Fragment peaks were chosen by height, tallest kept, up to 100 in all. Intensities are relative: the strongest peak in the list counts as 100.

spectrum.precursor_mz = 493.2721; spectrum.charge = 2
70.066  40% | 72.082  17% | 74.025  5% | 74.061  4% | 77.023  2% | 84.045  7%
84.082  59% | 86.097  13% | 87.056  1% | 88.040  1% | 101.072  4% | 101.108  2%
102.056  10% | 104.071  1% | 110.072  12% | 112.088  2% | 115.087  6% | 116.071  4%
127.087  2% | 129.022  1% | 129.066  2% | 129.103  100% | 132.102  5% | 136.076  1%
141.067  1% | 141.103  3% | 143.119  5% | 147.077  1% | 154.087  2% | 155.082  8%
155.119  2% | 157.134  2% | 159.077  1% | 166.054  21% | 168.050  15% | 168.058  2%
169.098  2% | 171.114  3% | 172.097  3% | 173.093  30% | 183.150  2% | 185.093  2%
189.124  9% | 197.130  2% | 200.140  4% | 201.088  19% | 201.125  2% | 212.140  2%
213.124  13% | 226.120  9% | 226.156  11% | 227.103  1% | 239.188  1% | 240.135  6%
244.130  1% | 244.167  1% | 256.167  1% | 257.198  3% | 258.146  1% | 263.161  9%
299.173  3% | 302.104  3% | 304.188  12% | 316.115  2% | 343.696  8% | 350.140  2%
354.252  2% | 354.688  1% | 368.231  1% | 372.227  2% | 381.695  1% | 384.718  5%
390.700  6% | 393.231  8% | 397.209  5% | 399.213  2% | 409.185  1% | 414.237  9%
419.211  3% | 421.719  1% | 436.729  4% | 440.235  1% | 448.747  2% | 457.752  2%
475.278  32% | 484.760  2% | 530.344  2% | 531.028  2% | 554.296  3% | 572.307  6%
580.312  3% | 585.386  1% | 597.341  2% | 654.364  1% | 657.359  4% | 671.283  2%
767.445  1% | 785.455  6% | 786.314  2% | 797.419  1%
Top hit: AEKKDPQGL [secure]
Mods: none; Elemental formula: C42H72N12O15; Precursor error: +5.7 ppm; Explained intensity: 41%; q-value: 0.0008; From protein: Nuclear pore complex protein Nup155 (NUP155, O75694); Protein positions: 937-945; Protein's organism: Homo sapiens; Observed mass: 984.530 Da; Order taken from the database: K4-D5, P6-Q7
Ion assignments:
- imm. P, 70.066
- imm. E-18, 84.045
- imm. K-17, 84.082
- imm. L/I, 86.097
- imm. D, 88.040
- imm. Q, 101.072
- imm. K, 101.108
- imm. E, 102.056
- y1, 132.102
- y2-18, 171.114
- a2, 173.093
- y2, 189.124
- b2, 201.088
- y3-18, 299.173
- KKD internal, 372.227
- y7-17(2+), 384.718
- b7-17(2+), 390.700
- y7(2+), 393.231
- y4-17, 397.209
- b7(2+), 399.213
- y4, 414.237
- b8-17(2+), 419.211
- y8-18(2+), 448.747
- y8(2+), 457.752
- precursor-17(2+), 484.760
- b5-18, 554.296
- b5, 572.307
- y6, 657.359
- y7-18, 767.445
- y7, 785.455
- b7, 797.419

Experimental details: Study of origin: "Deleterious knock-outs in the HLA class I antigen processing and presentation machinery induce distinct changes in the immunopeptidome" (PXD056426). The sample was taken from Homo sapiens. Enzyme field: none; sample not digested. Acquisition: HCD on Q Exactive HF.